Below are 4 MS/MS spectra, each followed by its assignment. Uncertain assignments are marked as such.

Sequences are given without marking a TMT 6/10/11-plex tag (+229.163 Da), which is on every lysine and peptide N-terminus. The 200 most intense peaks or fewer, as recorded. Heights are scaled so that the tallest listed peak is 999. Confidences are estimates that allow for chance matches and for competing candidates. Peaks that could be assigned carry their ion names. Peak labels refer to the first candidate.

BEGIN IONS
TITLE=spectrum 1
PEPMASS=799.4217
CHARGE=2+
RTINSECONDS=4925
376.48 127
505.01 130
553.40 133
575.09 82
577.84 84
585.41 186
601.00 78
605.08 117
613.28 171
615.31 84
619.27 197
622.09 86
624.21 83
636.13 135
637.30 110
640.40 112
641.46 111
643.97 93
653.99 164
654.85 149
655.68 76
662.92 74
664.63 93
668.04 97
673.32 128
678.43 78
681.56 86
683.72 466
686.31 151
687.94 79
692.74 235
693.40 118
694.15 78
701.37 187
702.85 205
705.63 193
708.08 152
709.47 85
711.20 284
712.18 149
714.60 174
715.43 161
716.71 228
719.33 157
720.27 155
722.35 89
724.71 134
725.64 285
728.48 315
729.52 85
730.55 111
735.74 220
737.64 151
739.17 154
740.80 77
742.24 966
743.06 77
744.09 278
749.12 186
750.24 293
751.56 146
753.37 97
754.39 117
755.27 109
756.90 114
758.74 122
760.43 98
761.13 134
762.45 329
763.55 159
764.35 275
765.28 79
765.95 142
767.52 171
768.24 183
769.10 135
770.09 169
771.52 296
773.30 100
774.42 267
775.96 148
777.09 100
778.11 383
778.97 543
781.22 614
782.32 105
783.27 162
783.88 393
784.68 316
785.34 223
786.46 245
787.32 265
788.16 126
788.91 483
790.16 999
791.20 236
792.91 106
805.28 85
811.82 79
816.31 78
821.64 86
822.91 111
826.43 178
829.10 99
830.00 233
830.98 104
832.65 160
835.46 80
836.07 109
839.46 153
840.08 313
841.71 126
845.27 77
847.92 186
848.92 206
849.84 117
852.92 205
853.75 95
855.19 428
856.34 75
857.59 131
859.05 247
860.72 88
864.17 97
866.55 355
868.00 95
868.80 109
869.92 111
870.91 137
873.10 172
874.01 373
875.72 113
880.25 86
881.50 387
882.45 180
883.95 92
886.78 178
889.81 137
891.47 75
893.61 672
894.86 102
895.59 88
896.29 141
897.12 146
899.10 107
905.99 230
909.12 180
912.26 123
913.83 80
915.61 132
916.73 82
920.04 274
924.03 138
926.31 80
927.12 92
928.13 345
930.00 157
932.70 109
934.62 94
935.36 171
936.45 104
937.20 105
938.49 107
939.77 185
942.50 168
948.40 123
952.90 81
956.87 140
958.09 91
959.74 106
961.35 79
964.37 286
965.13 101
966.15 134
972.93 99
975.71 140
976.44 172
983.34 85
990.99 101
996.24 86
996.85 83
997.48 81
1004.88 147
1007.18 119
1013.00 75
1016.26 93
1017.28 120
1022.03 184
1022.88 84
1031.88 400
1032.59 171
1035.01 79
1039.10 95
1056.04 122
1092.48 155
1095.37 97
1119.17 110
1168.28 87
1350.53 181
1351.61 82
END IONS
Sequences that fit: none found
Precursor neutral mass: 1596.829 Da

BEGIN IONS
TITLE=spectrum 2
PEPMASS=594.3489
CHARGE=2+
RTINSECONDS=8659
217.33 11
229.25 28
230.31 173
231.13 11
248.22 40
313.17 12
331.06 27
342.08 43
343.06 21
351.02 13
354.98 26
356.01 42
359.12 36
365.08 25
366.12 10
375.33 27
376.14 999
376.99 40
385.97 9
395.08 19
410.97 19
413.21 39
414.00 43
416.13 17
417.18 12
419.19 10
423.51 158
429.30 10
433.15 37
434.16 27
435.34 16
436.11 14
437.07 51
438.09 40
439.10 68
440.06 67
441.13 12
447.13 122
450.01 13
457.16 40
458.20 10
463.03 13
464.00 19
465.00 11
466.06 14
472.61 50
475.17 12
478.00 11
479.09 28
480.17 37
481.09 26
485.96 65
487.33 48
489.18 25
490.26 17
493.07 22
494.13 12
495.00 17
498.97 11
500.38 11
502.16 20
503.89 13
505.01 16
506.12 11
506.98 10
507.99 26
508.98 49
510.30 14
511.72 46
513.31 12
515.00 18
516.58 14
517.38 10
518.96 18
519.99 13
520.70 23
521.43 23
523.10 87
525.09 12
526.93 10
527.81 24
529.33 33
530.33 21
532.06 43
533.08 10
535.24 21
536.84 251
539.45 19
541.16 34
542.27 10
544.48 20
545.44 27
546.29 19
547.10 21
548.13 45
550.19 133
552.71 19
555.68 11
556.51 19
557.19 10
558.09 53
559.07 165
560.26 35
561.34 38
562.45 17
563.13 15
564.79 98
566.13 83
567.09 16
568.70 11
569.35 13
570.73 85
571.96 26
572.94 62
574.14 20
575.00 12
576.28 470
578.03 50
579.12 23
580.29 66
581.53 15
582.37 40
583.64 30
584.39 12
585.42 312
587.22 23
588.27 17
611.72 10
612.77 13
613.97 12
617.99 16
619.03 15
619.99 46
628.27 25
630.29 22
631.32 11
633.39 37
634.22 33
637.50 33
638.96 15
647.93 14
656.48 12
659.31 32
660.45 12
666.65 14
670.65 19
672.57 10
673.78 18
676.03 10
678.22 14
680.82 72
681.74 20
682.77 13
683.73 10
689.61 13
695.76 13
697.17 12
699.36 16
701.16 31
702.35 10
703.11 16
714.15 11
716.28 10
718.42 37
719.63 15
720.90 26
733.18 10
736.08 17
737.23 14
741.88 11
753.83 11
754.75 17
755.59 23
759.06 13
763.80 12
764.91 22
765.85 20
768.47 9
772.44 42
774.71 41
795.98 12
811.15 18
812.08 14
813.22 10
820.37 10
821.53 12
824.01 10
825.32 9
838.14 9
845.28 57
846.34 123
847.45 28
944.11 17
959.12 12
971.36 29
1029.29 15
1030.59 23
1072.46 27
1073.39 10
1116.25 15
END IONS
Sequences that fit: unknown
Precursor neutral mass: 1186.683 Da

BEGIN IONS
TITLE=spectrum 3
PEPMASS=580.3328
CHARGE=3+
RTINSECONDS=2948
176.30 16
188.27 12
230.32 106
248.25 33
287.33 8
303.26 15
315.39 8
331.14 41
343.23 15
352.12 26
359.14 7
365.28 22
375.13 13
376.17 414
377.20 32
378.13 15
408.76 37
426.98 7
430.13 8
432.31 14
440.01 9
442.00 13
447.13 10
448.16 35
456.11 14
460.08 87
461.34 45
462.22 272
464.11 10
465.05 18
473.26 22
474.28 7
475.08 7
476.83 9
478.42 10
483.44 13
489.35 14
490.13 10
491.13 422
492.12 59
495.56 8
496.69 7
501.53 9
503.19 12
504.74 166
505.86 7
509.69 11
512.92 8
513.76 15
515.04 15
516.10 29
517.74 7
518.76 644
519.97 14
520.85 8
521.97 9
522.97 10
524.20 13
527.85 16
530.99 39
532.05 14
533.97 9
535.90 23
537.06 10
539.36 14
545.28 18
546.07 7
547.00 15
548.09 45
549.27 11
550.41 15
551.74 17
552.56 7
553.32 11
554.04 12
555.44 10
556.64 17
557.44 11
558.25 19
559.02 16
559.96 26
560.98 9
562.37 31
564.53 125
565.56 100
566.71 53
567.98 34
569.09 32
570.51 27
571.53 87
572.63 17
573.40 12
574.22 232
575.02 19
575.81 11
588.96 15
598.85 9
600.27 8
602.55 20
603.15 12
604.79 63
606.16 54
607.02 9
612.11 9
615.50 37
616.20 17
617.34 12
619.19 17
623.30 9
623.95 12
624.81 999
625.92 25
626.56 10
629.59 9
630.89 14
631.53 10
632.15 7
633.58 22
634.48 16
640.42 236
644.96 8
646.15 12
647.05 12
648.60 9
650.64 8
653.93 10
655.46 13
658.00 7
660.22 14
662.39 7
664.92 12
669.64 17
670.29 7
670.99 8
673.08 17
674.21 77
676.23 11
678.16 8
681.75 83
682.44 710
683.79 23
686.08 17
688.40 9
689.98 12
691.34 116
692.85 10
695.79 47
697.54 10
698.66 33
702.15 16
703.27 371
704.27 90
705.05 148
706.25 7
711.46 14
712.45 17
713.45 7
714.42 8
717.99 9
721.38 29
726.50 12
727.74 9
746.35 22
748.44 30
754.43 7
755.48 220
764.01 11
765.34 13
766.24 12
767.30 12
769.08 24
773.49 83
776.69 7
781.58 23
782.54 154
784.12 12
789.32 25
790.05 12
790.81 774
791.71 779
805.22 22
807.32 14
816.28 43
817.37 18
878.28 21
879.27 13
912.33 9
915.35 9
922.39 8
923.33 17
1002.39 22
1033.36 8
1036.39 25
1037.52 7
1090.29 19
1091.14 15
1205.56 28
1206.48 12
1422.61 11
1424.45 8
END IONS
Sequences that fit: no peptide assigned
Precursor neutral mass: 1737.977 Da

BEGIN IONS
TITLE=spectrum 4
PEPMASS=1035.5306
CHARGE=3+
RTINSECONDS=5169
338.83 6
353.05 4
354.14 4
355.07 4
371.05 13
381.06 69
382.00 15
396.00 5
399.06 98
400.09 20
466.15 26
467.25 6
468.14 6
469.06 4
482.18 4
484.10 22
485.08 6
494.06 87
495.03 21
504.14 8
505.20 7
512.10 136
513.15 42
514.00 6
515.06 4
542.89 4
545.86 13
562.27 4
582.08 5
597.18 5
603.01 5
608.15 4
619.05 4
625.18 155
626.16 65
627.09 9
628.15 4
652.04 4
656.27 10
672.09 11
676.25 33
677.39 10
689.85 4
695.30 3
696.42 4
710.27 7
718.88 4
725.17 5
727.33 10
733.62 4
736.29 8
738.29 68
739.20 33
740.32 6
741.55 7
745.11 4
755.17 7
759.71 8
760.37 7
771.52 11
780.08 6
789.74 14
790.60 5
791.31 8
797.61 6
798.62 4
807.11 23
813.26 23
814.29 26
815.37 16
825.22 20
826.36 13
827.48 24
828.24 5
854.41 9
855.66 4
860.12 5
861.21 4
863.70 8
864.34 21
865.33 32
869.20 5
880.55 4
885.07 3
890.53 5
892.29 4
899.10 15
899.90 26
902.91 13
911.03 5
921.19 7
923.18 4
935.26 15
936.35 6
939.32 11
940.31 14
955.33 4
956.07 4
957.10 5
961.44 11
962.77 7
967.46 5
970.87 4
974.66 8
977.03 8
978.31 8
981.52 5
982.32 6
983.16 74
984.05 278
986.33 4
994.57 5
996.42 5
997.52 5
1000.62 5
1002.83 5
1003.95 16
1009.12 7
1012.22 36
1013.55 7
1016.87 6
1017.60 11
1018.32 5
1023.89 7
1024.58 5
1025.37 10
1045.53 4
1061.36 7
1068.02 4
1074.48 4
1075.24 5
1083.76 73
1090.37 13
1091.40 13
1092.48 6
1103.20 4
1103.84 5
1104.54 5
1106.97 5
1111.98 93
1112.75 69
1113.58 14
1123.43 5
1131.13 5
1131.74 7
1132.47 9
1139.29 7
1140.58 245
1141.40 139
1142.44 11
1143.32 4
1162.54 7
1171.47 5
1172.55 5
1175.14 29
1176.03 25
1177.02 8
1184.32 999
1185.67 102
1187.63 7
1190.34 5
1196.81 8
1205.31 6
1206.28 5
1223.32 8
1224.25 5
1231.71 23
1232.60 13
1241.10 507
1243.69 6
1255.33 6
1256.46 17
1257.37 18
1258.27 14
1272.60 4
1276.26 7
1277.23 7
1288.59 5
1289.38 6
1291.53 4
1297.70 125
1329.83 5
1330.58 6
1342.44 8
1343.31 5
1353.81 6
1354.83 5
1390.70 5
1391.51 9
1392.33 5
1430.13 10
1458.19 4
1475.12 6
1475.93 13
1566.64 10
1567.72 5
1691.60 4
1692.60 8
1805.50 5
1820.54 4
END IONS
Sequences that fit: unidentified
Precursor neutral mass: 3103.570 Da

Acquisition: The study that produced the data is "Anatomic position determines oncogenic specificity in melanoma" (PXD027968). Taxonomy: Homo sapiens. The study asks why CRKL amplification drives acral melanoma and identifies CRKL interaction partners by immunoprecipitation mass spectrometry. A melanoma cell line overexpressing V5-tagged CRKL was compared with one overexpressing untagged CRKL, with anti-V5 pull-downs in replicates combined into one TMT11-plex set. Cell lysis, anti-V5 immunoprecipitation on Protein G beads, on-bead trypsin/LysC digestion, TMT11-plex labelling, high-pH reversed-phase fractionation into 4 fractions; EASY-nLC 1200 with Orbitrap Fusion Lumos, MS3 SPS. Recorded for this sample: strain: WM3918; material: melanoma cells; genotype: CRKL overexpression; extract: anti-V5 immunoprecipitation; multiplexed groups: V5-tagged CRKL bait (6 replicates) and untagged CRKL control (5 replicates). Digested with trypsin. Mass spectrometer Orbitrap Fusion Lumos, fragmentation CID. MS2 resolution: low (0.5 m/z tolerance).